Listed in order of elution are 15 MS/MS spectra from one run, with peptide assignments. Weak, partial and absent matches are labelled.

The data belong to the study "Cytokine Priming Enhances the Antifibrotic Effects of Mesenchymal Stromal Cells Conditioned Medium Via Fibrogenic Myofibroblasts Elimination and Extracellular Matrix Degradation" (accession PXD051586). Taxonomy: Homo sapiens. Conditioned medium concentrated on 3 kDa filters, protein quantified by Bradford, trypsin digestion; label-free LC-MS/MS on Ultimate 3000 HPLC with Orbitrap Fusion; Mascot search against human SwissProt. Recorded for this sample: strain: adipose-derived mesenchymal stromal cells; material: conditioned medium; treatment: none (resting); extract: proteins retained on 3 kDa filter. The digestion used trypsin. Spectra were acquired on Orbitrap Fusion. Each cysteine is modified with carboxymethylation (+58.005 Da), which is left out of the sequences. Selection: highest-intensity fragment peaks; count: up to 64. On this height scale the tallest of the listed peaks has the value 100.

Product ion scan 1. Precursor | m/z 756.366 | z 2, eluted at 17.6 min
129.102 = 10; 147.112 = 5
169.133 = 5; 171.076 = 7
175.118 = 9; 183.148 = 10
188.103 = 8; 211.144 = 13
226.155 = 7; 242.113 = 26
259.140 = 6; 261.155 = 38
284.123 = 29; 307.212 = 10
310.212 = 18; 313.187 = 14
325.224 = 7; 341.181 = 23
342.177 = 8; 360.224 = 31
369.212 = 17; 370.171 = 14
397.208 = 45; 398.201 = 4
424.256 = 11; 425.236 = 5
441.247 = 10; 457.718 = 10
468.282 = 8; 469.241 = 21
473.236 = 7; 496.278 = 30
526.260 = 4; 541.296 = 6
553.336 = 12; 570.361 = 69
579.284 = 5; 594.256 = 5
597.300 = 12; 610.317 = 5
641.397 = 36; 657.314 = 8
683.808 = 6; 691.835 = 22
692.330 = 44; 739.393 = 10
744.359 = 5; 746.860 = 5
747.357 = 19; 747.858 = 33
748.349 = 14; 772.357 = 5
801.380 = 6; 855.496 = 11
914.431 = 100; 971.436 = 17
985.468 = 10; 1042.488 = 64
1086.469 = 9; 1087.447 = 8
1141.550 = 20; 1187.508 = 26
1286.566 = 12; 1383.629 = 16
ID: KPVTDAENCHLAR
ID confidence: almost certain
Runners-up: none
Precursor neutral mass: 1510.717 Da
Peak identities:
175.118,y1
657.314,y5
971.436,y8
1086.469,y9
1187.508,y10
594.256,y10(2+)
1286.566,y11
1383.629,y12
692.330,y12(2+)
226.155,b2
325.224,b3
541.296,b5
683.808,y12-NH3(2+)
307.212,b3-H2O
747.357,prec-H2O(2+)
747.858,prec-NH3(2+)

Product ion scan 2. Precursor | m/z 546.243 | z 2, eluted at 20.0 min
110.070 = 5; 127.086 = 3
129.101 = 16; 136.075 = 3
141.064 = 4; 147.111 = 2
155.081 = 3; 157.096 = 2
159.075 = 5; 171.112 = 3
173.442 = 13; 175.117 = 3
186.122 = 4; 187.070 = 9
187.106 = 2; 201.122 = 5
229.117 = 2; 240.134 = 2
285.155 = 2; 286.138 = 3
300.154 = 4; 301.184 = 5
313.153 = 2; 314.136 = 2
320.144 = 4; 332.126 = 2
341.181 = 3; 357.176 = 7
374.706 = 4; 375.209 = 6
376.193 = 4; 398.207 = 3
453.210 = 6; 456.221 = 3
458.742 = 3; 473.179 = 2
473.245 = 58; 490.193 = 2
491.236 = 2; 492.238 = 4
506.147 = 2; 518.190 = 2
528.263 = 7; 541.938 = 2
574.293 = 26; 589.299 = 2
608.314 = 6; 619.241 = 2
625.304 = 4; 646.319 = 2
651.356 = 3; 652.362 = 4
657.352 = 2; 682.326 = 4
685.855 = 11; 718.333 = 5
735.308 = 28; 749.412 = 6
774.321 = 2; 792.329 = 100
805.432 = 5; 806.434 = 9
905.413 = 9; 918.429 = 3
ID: ADIGCTPGSGR
ID confidence: almost certain
Runners-up: none
Precursor neutral mass: 1090.471 Da
Peak identities:
175.117,y1
376.193,y4
473.245,y5
574.293,y6
735.308,y7
792.329,y8
905.413,y9
453.210,y9(2+)
187.070,b2
300.154,b3
357.176,b4
518.190,b5
619.241,b6
456.221,y5-NH3
774.321,y8-H2O
159.075,a2
490.193,a5
127.086,int. PG-CO
155.081,int. PG
171.112,int. IG
201.122,int. DI-CO
229.117,int. DI
286.138,int. DIG
332.126,int. IGC

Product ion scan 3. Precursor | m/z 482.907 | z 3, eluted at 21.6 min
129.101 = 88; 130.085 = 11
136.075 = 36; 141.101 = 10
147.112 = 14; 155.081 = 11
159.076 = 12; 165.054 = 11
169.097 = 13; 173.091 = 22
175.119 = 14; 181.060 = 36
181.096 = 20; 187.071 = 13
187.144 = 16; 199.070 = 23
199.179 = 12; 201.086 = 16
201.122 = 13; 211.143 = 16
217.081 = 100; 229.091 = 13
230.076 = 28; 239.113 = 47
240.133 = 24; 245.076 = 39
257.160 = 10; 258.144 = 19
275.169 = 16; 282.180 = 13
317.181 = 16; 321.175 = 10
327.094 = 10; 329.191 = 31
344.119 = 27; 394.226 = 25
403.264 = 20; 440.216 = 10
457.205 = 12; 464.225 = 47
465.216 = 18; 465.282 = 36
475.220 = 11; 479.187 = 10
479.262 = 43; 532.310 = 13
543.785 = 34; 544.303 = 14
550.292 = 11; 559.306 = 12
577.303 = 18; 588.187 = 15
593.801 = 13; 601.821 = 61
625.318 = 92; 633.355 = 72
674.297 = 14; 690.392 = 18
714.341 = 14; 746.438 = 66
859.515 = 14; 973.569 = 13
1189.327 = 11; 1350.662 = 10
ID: DEDNNLLTEKQK
ID confidence: almost certain
Runners-up: none
Precursor neutral mass: 1445.699 Da
Peak identities:
147.112,y1
275.169,y2
403.264,y3
532.310,y4
633.355,y5
317.181,y5(2+)
746.438,y6
859.515,y7
973.569,y8
544.303,y9(2+)
601.821,y10(2+)
245.076,b2
588.187,b5
129.101,y1-H2O
130.085,y1-NH3
257.160,y2-H2O
258.144,y2-NH3
217.081,a2
344.119,int. DNN
457.205,int. DNNL

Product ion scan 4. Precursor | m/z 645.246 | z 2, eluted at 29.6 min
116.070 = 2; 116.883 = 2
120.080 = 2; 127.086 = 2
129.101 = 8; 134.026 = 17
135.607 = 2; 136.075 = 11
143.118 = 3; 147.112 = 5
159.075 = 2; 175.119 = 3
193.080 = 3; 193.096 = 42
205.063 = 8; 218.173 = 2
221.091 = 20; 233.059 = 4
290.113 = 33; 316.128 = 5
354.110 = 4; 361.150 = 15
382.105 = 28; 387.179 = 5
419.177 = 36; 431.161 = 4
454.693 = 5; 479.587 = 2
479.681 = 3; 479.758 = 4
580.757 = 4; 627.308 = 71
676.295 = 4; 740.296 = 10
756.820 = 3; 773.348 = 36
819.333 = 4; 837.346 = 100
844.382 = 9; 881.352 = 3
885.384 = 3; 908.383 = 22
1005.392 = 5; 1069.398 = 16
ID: GYCAPGM[Oxidation]ECVK
ID confidence: almost certain
Runners-up: none
Precursor neutral mass: 1288.477 Da
Peak identities:
147.112,y1
740.296,y6
837.346,y7
419.177,y7(2+)
908.383,y8
454.693,y8(2+)
1069.398,y9
221.091,b2
382.105,b3
129.101,y1-H2O
676.295,y6-CH4SO
773.348,y7-CH4SO
819.333,y7-H2O
387.179,y7-CH4SO(2+)
844.382,y8-CH4SO
1005.392,y9-CH4SO
193.096,a2
354.110,a3
205.063,int. GM[Oxidation]
233.059,int. CA
431.161,int. PGM[Oxidation]E
136.075,Y immonium

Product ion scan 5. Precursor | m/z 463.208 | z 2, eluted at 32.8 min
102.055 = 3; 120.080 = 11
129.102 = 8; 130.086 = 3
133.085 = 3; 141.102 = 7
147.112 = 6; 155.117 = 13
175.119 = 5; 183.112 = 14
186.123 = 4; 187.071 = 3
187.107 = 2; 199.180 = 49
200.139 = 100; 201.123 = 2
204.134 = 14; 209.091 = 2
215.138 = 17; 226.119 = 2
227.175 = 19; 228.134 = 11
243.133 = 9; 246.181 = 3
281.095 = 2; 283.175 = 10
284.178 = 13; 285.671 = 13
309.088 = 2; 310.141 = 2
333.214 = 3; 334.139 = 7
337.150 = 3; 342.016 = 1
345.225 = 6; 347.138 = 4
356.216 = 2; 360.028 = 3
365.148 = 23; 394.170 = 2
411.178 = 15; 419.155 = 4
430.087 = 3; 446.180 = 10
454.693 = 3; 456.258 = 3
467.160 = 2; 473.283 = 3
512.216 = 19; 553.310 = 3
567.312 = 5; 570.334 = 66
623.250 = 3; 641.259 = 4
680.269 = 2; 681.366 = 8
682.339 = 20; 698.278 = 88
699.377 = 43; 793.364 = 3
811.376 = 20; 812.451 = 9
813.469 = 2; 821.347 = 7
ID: NIGEFCGK
ID confidence: almost certain
Runners-up: none
Precursor neutral mass: 924.401 Da
Peak identities:
147.112,y1
204.134,y2
365.148,y3
512.216,y4
641.259,y5
698.278,y6
228.134,b2
129.102,y1-H2O
130.086,y1-NH3
186.123,y2-H2O
187.107,y2-NH3
347.138,y3-H2O
623.250,y5-H2O
680.269,y6-H2O
200.139,a2
454.693,prec-NH3(2+)
187.071,int. GE
281.095,int. FC-CO
309.088,int. FC
334.139,int. GEF
102.055,E immonium
120.080,F immonium
Apparently also in the isolation window: IEDSFSVK [z=2] - b2 243.133, y2 246.181, y3 333.214, y5 567.312, y6 682.339, y7 811.376

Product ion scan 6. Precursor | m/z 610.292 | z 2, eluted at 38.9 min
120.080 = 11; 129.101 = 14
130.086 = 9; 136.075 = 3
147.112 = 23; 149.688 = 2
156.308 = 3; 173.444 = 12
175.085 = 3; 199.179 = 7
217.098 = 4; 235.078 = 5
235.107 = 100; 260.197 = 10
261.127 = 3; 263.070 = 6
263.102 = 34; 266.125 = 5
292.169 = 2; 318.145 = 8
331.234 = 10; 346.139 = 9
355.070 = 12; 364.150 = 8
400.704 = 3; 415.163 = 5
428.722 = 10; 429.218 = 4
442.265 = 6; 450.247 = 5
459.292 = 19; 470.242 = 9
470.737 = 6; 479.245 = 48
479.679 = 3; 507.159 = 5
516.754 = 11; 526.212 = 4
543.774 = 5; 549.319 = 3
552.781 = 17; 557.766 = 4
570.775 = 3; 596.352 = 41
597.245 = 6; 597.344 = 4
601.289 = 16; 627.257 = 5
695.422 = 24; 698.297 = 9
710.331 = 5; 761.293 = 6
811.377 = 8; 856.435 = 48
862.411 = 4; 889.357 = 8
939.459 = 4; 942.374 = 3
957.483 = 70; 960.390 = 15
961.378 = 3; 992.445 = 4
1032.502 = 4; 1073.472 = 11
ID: DFTCVHQALK
ID confidence: almost certain
Runners-up: none
Precursor neutral mass: 1218.569 Da
Peak identities:
147.112,y1
260.197,y2
331.234,y3
459.292,y4
596.352,y5
695.422,y6
856.435,y7
428.722,y7(2+)
957.483,y8
479.245,y8(2+)
552.781,y9(2+)
263.102,b2
364.150,b3
761.293,b6
889.357,b7
960.390,b8
1073.472,b9
129.101,y1-H2O
130.086,y1-NH3
442.265,y4-NH3
470.242,y8-H2O(2+)
543.774,y9-H2O(2+)
346.139,b3-H2O
507.159,b4-H2O
942.374,b8-H2O
235.107,a2
601.289,prec-H2O(2+)
263.070,int. TC
266.125,int. HQ
450.247,int. HQAL
526.212,int. CVHQ
120.080,F immonium

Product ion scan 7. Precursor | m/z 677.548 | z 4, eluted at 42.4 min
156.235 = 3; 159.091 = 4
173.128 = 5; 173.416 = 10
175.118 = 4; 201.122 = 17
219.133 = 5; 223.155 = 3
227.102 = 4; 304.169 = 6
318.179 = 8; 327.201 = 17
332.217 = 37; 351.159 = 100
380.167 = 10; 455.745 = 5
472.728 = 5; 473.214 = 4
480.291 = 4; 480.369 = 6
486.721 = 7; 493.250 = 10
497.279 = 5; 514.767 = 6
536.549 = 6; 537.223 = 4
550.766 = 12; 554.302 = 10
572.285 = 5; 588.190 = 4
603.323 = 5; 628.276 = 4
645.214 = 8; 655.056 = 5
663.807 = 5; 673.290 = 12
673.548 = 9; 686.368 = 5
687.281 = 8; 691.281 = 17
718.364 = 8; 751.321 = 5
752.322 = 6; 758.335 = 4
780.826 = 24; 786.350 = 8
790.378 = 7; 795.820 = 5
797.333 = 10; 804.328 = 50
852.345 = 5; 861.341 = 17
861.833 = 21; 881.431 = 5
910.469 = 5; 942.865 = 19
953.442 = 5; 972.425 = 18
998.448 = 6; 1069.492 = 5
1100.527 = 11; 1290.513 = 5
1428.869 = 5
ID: YHDRDVWKPEPCRICVCDNGK
ID confidence: highly likely
Runners-up: none
Precursor neutral mass: 2706.163 Da
Peak identities:
318.179,y3
691.281,y11(2+)
804.328,y13(2+)
536.549,y13(3+)
687.281,b5
786.350,b6
972.425,b7
486.721,b7(2+)
1100.527,b8
550.766,b8(2+)
663.807,b10(2+)
797.333,b18(3+)
795.820,y13-NH3(2+)
673.290,prec-NH3(4+)
159.091,W immonium

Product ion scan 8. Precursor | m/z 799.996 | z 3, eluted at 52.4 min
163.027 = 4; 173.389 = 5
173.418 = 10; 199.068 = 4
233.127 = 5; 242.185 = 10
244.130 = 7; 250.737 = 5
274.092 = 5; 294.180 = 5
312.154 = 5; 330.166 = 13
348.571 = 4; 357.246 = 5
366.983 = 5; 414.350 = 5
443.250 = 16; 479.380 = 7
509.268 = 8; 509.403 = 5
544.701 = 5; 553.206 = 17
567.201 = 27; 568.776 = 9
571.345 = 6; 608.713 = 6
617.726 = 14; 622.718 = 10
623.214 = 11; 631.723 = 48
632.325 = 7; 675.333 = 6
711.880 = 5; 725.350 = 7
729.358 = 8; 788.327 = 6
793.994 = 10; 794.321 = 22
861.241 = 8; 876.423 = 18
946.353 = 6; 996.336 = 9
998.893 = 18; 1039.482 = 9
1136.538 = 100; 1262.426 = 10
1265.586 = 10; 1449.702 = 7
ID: GTDKCACSNHEPYFGYSGAFK
ID confidence: highly likely
Runners-up: none
Precursor neutral mass: 2396.966 Da
Peak identities:
294.180,y2
509.268,y5
729.358,y7
876.423,y8
1039.482,y9
1136.538,y10
568.776,y10(2+)
1265.586,y11
998.893,y17(2+)
996.336,b9
567.201,b10(2+)
1262.426,b11
631.723,b11(2+)
622.718,b11-H2O(2+)
623.214,b11-NH3(2+)
793.994,prec-H2O(3+)
794.321,prec-NH3(3+)
244.130,int. DK

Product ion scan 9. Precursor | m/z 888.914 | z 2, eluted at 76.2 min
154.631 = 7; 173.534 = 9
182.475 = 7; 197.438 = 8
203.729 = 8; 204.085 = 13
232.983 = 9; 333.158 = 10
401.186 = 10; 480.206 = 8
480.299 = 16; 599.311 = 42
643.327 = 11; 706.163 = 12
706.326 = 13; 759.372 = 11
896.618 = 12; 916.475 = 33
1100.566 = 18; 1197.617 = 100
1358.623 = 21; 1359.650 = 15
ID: ALSM[Oxidation]CPPSPLGCELVK
ID confidence: highly likely
Runners-up: none
Precursor neutral mass: 1775.813 Da
Peak identities:
916.475,y8
1100.566,y10
1197.617,y11
599.311,y11(2+)
1358.623,y12
401.186,b4-H2O

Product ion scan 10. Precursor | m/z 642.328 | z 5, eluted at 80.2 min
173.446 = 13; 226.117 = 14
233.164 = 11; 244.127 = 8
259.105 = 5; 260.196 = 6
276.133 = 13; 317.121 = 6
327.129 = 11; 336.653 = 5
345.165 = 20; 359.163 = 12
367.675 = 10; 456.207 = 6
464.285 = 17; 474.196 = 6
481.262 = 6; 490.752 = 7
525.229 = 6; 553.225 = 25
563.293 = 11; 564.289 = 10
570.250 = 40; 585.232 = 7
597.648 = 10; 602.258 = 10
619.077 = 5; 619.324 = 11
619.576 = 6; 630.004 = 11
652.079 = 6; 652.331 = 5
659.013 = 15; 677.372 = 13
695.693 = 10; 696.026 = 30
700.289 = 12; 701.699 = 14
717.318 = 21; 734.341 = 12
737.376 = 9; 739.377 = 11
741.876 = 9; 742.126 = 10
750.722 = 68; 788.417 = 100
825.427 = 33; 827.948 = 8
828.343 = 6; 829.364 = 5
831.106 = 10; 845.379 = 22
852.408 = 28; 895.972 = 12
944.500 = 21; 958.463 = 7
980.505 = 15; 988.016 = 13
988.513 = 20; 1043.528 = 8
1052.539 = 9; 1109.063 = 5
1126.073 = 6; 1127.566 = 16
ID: DKPDNFQLFQSPHGKDLLFKDSADGFLK
ID confidence: almost certain
Runners-up: none
Precursor neutral mass: 3206.604 Da
Peak identities:
260.196,y2
464.285,y4
737.376,y7
852.408,y8
980.505,y9
490.752,y9(2+)
1127.566,y10
564.289,y10(2+)
677.372,y12(2+)
895.972,y16(2+)
597.648,y16(3+)
944.500,y17(2+)
630.004,y17(3+)
988.016,y18(2+)
659.013,y18(3+)
701.699,y19(3+)
750.722,y20(3+)
788.417,y21(3+)
831.106,y22(3+)
619.324,y27(5+)
244.127,b2
456.207,b4
570.250,b5
717.318,b6
359.163,b6(2+)
845.379,b7
958.463,b8
1043.528,y19-NH3(2+)
226.117,b2-H2O
553.225,b5-NH3
700.289,b6-NH3
828.343,b7-NH3
276.133,int. FQ
327.129,int. PDN
474.196,int. PDNF
602.258,int. PDNFQ
988.513,y18(2+) M+1

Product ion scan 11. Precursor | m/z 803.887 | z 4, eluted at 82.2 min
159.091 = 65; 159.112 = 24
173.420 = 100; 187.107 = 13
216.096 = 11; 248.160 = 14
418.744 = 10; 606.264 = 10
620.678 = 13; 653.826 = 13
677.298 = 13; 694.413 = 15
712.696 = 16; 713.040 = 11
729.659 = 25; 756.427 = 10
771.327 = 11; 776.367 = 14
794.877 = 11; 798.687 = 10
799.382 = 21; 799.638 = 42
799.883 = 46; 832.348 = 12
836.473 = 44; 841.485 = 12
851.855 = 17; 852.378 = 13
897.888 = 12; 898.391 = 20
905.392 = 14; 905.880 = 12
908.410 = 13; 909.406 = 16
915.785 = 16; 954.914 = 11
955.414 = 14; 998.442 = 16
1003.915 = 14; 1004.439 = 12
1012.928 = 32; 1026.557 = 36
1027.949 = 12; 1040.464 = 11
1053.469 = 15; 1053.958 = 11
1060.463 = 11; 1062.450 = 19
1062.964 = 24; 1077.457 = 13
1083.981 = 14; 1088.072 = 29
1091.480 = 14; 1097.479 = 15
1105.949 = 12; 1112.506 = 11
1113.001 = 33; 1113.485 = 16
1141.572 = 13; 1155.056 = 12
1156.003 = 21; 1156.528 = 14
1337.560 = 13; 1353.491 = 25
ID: [Gln->pyro-Glu]-QQTQHAVEGDCDIHVLKQDGQFSVLFTK
ID confidence: highly likely
Runners-up: none
Precursor neutral mass: 3211.519 Da
Peak identities:
248.160,y2
694.413,y6
841.485,y7
1026.557,y9
1141.572,y10
620.678,y16(3+)
712.696,y18(3+)
606.264,b5
677.298,b6
776.367,b7
1077.457,b10
1353.491,b12
851.855,b15(2+)
908.410,b16(2+)
729.659,b19(3+)
1027.949,b18-NH3(2+)
1113.485,b20-H2O(2+)
799.382,prec-H2O(4+)
799.638,prec-NH3(4+)
799.883,prec-NH3(4+) M+1

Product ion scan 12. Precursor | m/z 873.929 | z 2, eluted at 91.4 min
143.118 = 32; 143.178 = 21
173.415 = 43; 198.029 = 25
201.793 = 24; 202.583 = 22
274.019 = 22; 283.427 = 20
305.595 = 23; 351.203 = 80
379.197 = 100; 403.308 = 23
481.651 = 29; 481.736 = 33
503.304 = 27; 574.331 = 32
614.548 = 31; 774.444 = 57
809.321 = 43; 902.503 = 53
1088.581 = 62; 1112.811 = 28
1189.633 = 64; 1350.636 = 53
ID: EPGLCTWQSLRSQIA
ID confidence: highly likely
Runners-up: none
Precursor neutral mass: 1745.843 Da
Peak identities:
574.331,y5
774.444,y7
902.503,y8
1088.581,y9
1189.633,y10
1350.636,y11
379.197,b4-H2O

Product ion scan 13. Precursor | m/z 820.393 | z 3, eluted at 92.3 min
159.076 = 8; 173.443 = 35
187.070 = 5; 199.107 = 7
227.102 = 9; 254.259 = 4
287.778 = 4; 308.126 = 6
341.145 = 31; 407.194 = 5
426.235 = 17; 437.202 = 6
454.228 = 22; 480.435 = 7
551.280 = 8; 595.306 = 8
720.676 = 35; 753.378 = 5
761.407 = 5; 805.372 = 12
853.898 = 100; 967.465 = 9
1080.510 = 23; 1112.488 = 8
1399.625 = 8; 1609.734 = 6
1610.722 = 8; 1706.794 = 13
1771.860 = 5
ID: DAIPENLPPLTADFAEDKDVCK
ID confidence: highly likely
Runners-up: none
Precursor neutral mass: 2458.157 Da
Peak identities:
308.126,y2
407.194,y3
1112.488,y9
1609.734,y14
805.372,y14(2+)
1706.794,y15
853.898,y15(2+)
967.465,y17(2+)
1080.510,y19(2+)
720.676,y19(3+)
187.070,b2
753.378,b7
159.076,a2
199.107,int. PE-CO
227.102,int. PE
341.145,int. PEN
454.228,int. IPEN
551.280,int. PENLP
595.306,int. PPLTAD

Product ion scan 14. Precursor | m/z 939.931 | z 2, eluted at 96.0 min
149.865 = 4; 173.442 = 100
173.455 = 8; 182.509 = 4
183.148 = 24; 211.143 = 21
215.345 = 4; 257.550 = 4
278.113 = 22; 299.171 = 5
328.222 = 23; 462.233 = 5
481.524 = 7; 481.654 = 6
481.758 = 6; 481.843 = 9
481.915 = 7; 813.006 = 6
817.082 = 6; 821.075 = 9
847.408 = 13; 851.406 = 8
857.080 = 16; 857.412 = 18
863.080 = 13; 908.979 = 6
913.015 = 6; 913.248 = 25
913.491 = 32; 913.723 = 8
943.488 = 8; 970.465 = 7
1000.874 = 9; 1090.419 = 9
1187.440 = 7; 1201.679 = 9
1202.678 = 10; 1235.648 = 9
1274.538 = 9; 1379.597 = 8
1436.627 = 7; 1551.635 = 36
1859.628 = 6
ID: YNLAIEEHCTFGDPIV
ID confidence: highly likely
Runners-up: none
Precursor neutral mass: 1877.847 Da
Peak identities:
328.222,y3
278.113,b2
462.233,b4
970.465,b8
1379.597,b11
1436.627,b12
1551.635,b13

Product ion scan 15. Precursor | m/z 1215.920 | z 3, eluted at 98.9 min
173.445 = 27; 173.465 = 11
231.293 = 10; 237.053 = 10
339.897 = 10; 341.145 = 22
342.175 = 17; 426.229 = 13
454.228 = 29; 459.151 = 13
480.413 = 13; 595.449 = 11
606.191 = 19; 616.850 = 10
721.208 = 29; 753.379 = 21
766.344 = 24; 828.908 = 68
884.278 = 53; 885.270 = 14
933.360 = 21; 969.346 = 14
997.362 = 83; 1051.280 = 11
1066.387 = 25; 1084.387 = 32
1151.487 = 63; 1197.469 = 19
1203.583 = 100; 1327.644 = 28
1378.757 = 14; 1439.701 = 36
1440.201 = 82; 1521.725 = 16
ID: no peptide assigned
Precursor neutral mass: 3644.738 Da